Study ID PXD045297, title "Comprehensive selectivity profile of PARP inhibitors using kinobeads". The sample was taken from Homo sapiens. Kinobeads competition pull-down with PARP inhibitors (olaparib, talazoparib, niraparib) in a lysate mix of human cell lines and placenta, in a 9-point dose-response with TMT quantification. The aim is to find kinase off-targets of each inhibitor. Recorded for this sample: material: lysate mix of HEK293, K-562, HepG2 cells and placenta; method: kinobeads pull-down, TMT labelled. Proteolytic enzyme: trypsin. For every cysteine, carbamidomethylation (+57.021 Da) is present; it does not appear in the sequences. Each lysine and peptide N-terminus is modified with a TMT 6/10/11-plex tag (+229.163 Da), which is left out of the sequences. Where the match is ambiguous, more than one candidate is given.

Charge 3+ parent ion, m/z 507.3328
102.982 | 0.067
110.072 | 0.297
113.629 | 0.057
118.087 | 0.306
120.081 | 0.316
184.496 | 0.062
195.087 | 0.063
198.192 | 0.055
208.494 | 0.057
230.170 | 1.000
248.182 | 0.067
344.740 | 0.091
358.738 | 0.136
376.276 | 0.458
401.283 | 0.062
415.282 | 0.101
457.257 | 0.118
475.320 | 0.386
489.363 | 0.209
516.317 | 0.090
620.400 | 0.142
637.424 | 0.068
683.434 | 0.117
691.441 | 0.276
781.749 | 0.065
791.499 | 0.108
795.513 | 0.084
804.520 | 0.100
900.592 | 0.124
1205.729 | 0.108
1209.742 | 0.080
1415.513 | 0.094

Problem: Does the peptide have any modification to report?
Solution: Nope.

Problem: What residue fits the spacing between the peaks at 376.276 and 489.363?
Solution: It works out to 113.087, which fits leucine or isoleucine (L/I) (residue mass 113.084).

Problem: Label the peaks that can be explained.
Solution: 376.276 = y1, 489.363 = y2, 620.400 = y3, 691.441 = y4, 804.520 = y5, 358.738 = b2(2+), 415.282 = b3(2+), 900.592 = b4, 516.317 = b5(2+), 230.170 = whole tag

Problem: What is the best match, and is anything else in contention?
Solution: KEIAMIK (secure)

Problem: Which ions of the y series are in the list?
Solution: y1, y2, y3, y4 and y5.

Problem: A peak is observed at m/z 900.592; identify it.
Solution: The ion b4 gives the peak at m/z 900.592; it corresponds to the first 4 residues (KEIA), charge 1+.

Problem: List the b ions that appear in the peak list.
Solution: b2, b3, b4 and b5.

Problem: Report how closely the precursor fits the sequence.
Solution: The calculated m/z equals 507.3331; accordingly, the error equals -0.7 ppm.